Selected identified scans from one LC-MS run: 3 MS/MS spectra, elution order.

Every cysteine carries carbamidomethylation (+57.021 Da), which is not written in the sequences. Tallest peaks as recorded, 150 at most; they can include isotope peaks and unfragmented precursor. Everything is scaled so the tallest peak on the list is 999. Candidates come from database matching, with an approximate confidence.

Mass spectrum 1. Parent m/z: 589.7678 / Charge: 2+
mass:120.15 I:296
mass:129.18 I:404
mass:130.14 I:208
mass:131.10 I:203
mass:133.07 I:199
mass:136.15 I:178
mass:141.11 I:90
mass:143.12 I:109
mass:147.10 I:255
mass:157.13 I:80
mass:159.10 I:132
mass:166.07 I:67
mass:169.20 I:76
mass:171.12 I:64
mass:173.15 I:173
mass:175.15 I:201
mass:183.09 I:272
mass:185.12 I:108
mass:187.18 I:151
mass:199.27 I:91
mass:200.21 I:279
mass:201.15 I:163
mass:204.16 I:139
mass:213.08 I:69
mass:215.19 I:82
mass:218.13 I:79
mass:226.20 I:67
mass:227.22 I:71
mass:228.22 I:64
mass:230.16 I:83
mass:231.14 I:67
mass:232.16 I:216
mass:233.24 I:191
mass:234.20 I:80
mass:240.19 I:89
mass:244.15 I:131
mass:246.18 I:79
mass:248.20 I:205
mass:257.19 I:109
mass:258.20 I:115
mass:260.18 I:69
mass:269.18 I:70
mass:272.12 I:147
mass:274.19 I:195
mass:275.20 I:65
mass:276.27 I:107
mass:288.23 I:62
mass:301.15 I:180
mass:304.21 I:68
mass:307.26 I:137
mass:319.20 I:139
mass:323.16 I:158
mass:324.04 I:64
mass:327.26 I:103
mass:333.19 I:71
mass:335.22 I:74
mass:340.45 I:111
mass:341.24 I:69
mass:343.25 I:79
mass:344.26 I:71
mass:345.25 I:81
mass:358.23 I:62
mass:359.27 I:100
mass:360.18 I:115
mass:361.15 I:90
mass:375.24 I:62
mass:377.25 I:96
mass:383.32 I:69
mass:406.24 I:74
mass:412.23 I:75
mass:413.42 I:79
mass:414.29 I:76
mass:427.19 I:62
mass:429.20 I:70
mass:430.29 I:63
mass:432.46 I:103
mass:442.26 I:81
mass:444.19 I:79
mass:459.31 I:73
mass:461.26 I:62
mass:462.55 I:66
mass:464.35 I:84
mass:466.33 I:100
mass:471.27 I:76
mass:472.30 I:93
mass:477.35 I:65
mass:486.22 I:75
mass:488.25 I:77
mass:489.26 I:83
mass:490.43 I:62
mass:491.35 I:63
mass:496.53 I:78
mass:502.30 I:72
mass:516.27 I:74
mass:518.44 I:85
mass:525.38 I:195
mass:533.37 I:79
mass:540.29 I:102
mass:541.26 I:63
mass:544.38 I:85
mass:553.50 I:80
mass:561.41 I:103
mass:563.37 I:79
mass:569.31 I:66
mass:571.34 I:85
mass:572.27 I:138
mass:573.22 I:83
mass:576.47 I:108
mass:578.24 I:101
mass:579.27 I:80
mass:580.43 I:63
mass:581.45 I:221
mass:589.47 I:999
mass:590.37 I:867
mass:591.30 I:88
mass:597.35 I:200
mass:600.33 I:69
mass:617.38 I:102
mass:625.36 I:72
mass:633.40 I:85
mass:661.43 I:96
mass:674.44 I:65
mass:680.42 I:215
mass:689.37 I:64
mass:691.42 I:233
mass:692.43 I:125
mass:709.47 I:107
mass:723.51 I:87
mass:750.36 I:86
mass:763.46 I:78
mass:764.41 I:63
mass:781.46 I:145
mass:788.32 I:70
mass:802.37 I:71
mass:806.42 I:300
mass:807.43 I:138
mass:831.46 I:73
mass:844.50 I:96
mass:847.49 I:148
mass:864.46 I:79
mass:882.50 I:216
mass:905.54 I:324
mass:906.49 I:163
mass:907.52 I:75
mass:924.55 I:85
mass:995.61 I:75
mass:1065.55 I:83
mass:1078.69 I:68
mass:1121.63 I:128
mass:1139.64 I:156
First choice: LCVDINECR (90%)
Cleavages seen: 8 of 8
Protein: Uncharacterized protein (A0A913Y8P7)
Location: 626-634
Species: Exaiptasia diaphana
Ions assigned:
  905.54 y7
  806.42 y6
  691.42 y5
  175.15 y1
  274.19 b2
  906.49 y7 isotope
  807.43 y6 isotope
  692.43 y5 isotope
  578.24 y4
  844.50 b7
  464.35 y3
  1065.55 y8
  345.25 a3
  157.13 y1-H2O
  246.18 a2
  488.25 b4
  335.22 y2

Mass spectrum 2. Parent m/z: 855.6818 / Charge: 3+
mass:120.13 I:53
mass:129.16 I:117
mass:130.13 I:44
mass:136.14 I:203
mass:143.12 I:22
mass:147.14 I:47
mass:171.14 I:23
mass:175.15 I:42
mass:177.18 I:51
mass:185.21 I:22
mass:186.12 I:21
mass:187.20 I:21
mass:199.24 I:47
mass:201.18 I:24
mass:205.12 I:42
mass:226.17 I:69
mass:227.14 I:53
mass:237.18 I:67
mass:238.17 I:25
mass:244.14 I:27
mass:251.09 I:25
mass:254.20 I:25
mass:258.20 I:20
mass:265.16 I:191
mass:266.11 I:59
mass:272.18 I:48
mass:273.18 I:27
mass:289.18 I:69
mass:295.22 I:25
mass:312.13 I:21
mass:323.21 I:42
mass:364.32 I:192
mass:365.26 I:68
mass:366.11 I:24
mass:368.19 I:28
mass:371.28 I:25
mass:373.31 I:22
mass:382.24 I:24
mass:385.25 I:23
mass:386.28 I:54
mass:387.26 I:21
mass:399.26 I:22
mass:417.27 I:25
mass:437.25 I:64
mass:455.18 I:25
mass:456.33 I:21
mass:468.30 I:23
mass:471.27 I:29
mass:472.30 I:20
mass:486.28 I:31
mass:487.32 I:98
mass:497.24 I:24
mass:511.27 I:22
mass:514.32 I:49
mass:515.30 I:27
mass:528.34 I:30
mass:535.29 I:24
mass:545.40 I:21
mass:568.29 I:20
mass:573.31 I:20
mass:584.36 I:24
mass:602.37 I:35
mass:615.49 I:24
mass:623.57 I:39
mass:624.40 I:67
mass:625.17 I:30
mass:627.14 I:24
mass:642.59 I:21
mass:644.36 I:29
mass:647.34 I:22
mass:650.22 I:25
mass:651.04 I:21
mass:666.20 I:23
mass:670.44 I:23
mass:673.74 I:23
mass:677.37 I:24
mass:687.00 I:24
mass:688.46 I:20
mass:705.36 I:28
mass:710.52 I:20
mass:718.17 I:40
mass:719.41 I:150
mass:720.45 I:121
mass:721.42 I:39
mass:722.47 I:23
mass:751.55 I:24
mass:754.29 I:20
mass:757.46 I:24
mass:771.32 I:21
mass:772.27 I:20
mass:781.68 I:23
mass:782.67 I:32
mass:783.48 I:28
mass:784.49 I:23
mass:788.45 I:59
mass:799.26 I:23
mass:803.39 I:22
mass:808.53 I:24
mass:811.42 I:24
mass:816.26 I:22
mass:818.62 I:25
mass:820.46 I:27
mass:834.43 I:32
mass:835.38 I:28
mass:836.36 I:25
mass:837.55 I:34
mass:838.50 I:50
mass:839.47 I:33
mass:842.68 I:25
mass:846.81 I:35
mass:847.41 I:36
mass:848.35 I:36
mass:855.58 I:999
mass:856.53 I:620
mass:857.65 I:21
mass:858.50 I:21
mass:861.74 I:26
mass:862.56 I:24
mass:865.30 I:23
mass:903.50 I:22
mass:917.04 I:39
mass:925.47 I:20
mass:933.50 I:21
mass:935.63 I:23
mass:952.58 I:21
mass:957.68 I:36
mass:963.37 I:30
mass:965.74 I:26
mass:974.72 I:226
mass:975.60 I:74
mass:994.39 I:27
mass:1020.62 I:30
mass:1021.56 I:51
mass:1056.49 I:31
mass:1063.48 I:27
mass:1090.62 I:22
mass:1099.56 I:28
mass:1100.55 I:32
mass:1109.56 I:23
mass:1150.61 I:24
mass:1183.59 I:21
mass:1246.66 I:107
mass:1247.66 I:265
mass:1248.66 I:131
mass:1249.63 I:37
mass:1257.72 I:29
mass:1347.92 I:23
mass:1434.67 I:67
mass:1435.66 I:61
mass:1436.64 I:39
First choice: GFYSYPQCKPCNCDWDGTGPR (98%)
Cleavages seen: 12 of 20
Protein: Laminin subunit alpha-1 (A0A913YU16)
Location: 563-583
Species: Exaiptasia diaphana
Ions assigned:
  974.72 y16^2
  136.14 imm. Y
  487.32 y5
  1434.67 y12
  437.25 b4-H2O
  1435.66 y12 isotope
  788.45 y7
  120.13 imm. F
  177.18 a2
  272.18 y2
  205.12 b2
  175.15 y1
  718.17 y12^2
  602.37 y6
  368.19 b3
  1099.56 y18^2
  1063.48 y9
  455.18 b4
  903.50 y8

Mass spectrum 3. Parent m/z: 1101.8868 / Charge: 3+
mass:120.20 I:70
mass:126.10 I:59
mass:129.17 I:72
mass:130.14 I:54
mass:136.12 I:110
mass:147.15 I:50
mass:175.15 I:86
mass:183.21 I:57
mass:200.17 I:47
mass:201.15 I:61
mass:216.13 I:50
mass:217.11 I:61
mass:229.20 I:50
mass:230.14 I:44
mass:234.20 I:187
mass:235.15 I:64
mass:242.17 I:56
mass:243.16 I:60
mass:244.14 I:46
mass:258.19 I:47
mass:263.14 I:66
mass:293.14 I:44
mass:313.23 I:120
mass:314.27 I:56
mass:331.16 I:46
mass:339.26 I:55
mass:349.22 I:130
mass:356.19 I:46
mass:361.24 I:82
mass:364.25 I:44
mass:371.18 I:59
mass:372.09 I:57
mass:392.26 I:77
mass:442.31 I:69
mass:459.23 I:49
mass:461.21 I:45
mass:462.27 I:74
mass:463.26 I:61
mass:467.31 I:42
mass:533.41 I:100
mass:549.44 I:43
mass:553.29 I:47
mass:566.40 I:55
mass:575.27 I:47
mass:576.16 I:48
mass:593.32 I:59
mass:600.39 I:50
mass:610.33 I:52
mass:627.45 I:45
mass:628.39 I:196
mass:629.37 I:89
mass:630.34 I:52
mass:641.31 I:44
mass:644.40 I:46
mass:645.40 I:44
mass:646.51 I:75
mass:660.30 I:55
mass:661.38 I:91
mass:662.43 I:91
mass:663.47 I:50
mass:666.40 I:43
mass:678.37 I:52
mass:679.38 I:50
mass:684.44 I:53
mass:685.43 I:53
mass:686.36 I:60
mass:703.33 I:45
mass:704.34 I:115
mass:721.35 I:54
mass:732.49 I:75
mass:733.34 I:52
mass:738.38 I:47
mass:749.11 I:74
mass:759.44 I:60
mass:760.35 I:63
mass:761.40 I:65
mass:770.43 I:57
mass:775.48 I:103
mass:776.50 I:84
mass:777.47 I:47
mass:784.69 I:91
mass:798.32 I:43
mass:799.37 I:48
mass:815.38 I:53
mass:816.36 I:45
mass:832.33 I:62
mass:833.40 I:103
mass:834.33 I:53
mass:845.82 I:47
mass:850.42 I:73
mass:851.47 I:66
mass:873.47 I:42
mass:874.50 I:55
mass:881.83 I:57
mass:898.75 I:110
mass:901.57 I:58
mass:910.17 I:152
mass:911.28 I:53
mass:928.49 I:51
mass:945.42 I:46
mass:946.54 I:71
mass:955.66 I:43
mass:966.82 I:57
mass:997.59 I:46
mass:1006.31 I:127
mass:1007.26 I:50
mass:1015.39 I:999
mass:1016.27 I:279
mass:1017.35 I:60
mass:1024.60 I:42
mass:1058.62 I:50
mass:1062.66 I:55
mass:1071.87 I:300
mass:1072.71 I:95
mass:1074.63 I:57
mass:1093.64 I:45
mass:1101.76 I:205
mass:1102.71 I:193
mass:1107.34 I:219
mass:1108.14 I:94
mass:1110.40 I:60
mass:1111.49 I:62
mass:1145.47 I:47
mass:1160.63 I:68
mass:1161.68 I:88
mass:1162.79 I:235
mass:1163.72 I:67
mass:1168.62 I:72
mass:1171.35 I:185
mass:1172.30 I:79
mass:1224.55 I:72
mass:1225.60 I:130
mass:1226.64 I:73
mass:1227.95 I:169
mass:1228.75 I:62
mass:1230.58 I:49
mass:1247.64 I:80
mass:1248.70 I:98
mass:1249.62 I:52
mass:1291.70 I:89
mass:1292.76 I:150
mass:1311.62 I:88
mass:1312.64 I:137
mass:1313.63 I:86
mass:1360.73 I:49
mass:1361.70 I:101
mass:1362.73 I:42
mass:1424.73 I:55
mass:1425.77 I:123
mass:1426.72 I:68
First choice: FDTDNQEIQALPLGAQVGDNRFVIEAIDSK (99%)
Cleavages seen: 19 of 29
Protein: Dystroglycan 1 (A0A913WY11)
Location: 1049-1078
Species: Exaiptasia diaphana
Ions assigned:
  1015.39 y19^2
  1071.87 y20^2
  1107.34 y21^2
  234.20 y2
  1171.35 y22^2
  1227.95 y23^2
  910.17 y17^2
  1312.64 b24-H2O^2
  349.22 y3
  704.34 b6-NH3 or y12^2
  833.40 b7-NH3
  775.48 y7
  533.41 y5
  662.43 y6
  1291.70 y11
  175.15 y3^2
  361.24 b6^2
  462.27 y4
  850.42 b7
  263.14 b2
  593.32 b5
  874.50 y8
  721.35 b6
  834.33 b7-NH3 isotope
  147.15 y1
  663.47 y6 isotope
  364.25 b3

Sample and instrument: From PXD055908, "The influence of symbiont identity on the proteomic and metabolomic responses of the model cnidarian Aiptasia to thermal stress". The sample was taken from Exaiptasia diaphana. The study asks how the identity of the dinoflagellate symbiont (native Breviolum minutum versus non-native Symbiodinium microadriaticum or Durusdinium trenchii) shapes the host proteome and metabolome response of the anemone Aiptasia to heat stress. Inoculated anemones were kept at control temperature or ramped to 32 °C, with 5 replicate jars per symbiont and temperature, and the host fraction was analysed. The sample: material: host tissue fraction (symbionts removed). enzyme=trypsin. Data were collected with HCD fragmentation on Orbitrap Fusion Lumos. Fragment masses are of low resolution, good to about 0.5 m/z.